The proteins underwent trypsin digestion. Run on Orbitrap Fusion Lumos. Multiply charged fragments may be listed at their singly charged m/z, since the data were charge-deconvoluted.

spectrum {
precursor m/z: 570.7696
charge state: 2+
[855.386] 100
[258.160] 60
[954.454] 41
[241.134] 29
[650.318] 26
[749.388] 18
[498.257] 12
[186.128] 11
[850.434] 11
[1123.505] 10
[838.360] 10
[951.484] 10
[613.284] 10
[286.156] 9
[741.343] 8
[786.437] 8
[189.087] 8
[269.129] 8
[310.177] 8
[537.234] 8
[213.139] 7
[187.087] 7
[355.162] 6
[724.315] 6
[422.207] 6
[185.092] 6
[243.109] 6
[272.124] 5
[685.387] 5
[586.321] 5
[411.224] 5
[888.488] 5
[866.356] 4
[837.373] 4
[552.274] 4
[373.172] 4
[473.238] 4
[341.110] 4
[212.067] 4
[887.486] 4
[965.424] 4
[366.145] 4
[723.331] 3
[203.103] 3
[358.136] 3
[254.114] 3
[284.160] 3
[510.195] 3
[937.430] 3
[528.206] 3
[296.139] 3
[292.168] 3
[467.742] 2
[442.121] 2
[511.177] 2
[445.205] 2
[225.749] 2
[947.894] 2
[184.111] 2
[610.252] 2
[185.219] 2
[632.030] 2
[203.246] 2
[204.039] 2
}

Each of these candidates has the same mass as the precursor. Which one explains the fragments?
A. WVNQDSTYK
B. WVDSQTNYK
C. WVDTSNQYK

It's A: WVNQDSTYK.

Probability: 99%
Peak assignments: 189.087 = int ST, 243.109 = int NQ, 258.160 = a2, 286.156 = b2, 292.168 = y2-H2O, 310.177 = y2, 358.136 = int NQD, 411.224 = y3, 498.257 = y4, 613.284 = y5, 723.331 = y6-H2O, 724.315 = y6-NH3, 741.343 = y6, 837.373 = y7-H2O, 838.360 = y7-NH3, 855.386 = y7, 937.430 = y8-NH3, 954.454 = y8